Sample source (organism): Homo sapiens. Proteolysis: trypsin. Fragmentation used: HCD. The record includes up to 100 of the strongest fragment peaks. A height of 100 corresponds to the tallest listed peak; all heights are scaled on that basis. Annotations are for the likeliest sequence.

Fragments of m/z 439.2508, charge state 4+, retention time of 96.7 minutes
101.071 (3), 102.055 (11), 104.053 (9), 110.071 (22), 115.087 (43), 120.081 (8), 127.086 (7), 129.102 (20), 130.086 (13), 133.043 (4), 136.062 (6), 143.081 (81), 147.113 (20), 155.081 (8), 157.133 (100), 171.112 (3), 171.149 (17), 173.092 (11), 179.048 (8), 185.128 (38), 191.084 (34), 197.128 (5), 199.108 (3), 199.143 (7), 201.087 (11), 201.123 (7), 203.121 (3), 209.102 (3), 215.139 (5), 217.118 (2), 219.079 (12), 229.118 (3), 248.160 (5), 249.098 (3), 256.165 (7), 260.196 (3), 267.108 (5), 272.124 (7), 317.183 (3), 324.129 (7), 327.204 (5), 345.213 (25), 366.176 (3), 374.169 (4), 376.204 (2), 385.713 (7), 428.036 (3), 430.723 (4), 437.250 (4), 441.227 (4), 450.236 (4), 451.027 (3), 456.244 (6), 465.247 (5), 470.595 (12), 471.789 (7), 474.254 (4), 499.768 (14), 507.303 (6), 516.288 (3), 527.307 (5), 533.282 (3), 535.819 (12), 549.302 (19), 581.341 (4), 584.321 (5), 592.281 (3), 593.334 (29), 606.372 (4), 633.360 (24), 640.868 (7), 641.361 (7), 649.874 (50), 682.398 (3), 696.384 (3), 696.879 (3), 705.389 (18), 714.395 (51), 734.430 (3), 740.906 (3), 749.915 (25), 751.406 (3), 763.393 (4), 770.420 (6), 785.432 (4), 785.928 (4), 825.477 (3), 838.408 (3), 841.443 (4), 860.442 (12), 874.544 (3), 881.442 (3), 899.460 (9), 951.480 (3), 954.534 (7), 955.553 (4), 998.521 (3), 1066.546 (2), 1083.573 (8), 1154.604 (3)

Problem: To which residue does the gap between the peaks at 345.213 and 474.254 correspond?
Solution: The peaks are 129.041 apart, matching glutamate (E) with residue mass 129.043.

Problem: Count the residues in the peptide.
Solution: It has 16 residues.

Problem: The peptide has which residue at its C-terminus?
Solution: K (lysine).

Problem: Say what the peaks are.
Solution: Imm-Q (101.071) | Imm-E (102.055) | internal-AA-CO (115.087) | y1-H2O (129.102) | y1-NH3 (130.086) | internal-AA (143.081) | y1 (147.113) | a2 (157.133) | internal-PT-CO (171.112) | internal-AE-CO (173.092) | b2 (185.128) | internal-PT (199.108) | internal-AE (201.087) | y4-NH3(2+) (229.118) | y2 (248.160) | b3 (256.165) | internal-AAE (272.124) | b4 (327.204) | y3 (345.213) | b5 (456.244) | b13(3+) (470.595) | y8(2+) (471.789) | y4 (474.254) | y9-NH3(2+) (527.307) | y9(2+) (535.819) | y10-H2O(2+) (584.321) | y10(2+) (593.334) | b12(2+) (640.868) | y11-NH3(2+) (641.361) | y11(2+) (649.874) | b13-H2O(2+) (696.384) | b13-NH3(2+) (696.879) | b13(2+) (705.389) | y12(2+) (714.395) | y13-H2O(2+) (740.906) | y13(2+) (749.915) | y14(2+) (785.432) | y14(2+)+i (785.928)

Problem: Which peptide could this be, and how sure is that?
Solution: ALAAELN(deam)QLRAKEPTK
Reliability: 98%

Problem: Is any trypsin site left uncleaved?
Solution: Yes: after R10 and K12 (2 in all).

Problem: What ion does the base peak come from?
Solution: The ion observed at m/z 157.133 is a2. It represents the first 2 residues (AL), charge 1+, minus CO.

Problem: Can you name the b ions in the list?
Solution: b2, b3, b4, b5, b12 and b13.